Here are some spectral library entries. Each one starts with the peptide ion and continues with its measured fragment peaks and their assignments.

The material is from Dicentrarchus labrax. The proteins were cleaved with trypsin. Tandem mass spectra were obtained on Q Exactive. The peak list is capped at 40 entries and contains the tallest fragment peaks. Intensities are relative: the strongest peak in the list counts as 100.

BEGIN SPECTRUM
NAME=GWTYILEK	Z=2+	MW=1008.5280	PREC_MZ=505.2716
#mz  Relative (%)  assignment
70.066  16
72.081  8
74.061  6  imm(T)
84.045  19  imm(E-H2O)
84.081  10  imm(K-NH3)
85.040  19
86.097  43  imm(L/I)
110.072  6
120.081  8
129.102  25  y1-H2O
130.065  100
130.086  15  y1-NH3
132.081  78
136.076  8  imm(Y)
147.113  28  y1
159.092  26  imm(W)
171.092  5
187.087  55
199.087  11
199.181  9  int IL-CO
216.113  96  a2
219.113  6
227.175  8  int IL
237.123  14  int TY-CO
240.134  5
243.134  6  int LE
244.108  52  b2
247.108  5  int TY-H2O
249.160  6  int YI-CO
258.145  20  y2-H2O
265.118  33  int TY
276.155  21  y2
277.155  9  int YI
333.155  6
345.156  5  b3
378.202  27  int TYI
389.239  38  y3
502.324  22  y4
665.386  16  y5
766.434  24  y6
END SPECTRUM
Estimated confidence: very strong, 99%

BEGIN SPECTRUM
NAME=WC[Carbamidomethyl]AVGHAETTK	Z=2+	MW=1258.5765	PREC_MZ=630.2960
#mz  Relative (%)  assignment
87.056  18
92.482  31
104.243  13
110.072  91  imm(H)
110.683  18
129.103  50  y1-H2O
130.065  19
130.087  23  y1-NH3
142.722  14
144.564  18
144.569  16
147.113  60  y1
148.214  16
159.092  100  imm(W)
196.773  22
204.114  19
206.959  14
247.091  17
283.350  15
290.717  15
298.098  18
327.147  31
347.119  52  b2
372.952  15
381.739  15
388.735  13
418.156  22  b3
442.752  15
489.868  16
508.769  14
529.741  15
537.256  28  y10^2
549.288  26  y5
598.299  28
658.244  21
667.751  15
743.366  33  y7
842.431  23  y8
913.473  59  y9
1073.502  26  y10
END SPECTRUM
Estimated confidence: very strong, 99%